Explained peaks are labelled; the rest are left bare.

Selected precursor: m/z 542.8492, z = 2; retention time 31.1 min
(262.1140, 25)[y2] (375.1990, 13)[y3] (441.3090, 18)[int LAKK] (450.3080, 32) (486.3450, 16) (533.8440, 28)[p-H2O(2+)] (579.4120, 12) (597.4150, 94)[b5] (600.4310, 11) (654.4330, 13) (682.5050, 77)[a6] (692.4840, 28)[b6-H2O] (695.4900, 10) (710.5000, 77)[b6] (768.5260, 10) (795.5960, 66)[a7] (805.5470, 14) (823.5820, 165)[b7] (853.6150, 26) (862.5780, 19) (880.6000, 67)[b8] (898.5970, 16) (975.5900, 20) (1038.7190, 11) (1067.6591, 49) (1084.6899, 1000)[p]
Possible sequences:
  RLAKKLLGW [99%]
Elemental formula: C52H89N15O10
Monoisotopic mass: 1083.6917 Da
Error: -7.2 ppm
Backbone bonds with an ion: 4 of 8
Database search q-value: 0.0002
Protein: Polyprenol dehydrogenase (DHRSX, Q8N5I4)
Protein positions: 256-264
Protein's organism: Homo sapiens

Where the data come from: Sample from Homo sapiens. Recorded for this sample: material: pleural effusion cells; clinical group: epithelioid malignant pleural mesothelioma; extract: HLA class I peptides (W6/32 immunoprecipitation). Digestion protocol: none (no protease). The experiment used Bruker Daltonics timsTOF series as its mass spectrometer.